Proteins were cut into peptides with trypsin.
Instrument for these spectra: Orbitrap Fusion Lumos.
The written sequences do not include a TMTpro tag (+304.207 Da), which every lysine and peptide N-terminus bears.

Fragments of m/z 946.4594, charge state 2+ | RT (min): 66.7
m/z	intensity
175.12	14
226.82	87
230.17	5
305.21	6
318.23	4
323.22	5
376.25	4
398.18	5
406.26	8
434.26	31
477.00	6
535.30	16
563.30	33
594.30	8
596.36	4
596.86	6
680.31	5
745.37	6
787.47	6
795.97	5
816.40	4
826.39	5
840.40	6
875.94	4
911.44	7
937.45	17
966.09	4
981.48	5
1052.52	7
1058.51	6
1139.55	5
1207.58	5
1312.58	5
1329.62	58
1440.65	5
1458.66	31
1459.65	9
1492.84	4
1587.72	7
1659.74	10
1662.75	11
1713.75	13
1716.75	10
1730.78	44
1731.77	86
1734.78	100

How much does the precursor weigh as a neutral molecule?
It comes to 1890.904 Da, via (m/z − 1.00728) × 2.

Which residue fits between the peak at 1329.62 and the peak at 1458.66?
Delta = 129.04; match: glutamate (E) (residue mass 129.04).

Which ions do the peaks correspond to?
mz,ion
175.12,y(1)+
840.40,y(7)+
911.44,y(8)+
1058.51,y(9)+
1329.62,y(12)+
1458.66,y(13)+
434.26,b(1)+
563.30,b(2)+
981.48,b(6)+
1052.52,b(7)+
1139.55,b(8)+
1312.58,y(12)-NH3+
1440.65,y(13)-H2O+
816.40,b(5)-H2O+
406.26,a(1)+
535.30,a(2)+
937.45,prec-H2O++
305.21,tag ion

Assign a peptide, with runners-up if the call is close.
- EEPSSFASYGTWAR (prob. 0.99)